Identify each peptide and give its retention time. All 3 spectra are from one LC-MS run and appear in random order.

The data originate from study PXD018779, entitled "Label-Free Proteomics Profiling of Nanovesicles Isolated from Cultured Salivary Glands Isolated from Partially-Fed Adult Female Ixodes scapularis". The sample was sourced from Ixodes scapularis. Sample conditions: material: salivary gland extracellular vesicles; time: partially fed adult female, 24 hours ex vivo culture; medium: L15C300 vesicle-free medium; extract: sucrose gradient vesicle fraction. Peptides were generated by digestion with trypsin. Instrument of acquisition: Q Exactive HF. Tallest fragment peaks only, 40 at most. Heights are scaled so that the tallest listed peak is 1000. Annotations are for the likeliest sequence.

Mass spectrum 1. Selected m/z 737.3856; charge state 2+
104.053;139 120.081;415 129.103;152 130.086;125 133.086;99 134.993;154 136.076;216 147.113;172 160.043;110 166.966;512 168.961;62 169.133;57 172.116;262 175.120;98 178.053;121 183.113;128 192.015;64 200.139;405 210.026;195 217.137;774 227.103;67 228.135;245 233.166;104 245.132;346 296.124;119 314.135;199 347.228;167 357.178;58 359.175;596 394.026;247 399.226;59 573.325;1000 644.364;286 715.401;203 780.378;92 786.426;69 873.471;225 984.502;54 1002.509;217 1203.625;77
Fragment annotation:
573.33: y5
217.14: a2
359.18: b3
200.14: internal-IN-CO
245.13: b2
644.36: y6
228.14: internal-IN
873.47: y9
1002.51: y10
715.40: y7
314.14: internal-PES
147.11: y1
347.23: y3
129.10: y1-H2O
104.05: imm(M)
130.09: y1-NH3
296.12: internal-PES-H2O
786.43: y8
227.10: internal-PE
357.18: internal-NIE
984.50: y10-H2O
Rank 1: MINIESAAAPESIK (confidence 99%)
RT: 90.1 min

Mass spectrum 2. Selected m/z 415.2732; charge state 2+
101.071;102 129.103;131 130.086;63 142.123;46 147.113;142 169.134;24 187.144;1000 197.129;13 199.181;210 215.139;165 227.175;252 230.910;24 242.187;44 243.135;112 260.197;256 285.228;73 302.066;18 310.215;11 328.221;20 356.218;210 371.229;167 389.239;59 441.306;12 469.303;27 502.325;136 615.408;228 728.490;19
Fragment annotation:
187.14: a2
260.20: y2
227.18: internal-LL
615.41: y5
199.18: internal-LL-CO
356.22: internal-LLE
371.23: y3-H2O
215.14: b2
147.11: y1
502.33: y4
129.10: y1-H2O
243.14: internal-LE
130.09: y1-NH3
389.24: y3
242.19: y2-H2O
469.30: internal-LLLE
328.22: b3
728.49: y6
197.13: b2-H2O
441.31: b4
310.22: b3-H2O
Rank 1: TLLLELK (confidence 99%)
RT: 98.0 min

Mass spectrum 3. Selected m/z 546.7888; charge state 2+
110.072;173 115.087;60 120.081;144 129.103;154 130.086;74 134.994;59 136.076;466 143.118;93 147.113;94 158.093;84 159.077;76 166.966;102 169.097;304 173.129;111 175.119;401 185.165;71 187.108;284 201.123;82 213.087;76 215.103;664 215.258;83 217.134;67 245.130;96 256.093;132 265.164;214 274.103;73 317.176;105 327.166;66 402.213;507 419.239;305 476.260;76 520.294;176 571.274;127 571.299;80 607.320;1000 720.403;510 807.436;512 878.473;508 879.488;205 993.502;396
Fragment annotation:
607.32: y5
215.10: b2
807.44: y7
720.40: y6
878.47: y8
402.21: y3-NH3
175.12: y1
993.50: y9
419.24: y3
187.11: a2
520.29: y4
120.08: imm(F)
256.09: internal-DAS-H2O
173.13: internal-SL-CO
245.13: internal-PF
158.09: y1-NH3
201.12: internal-SL
159.08: internal-AS
274.10: internal-DAS
217.13: internal-PF-CO
Rank 1: VDASLSTPFR (confidence 99%)
RT: 76.7 min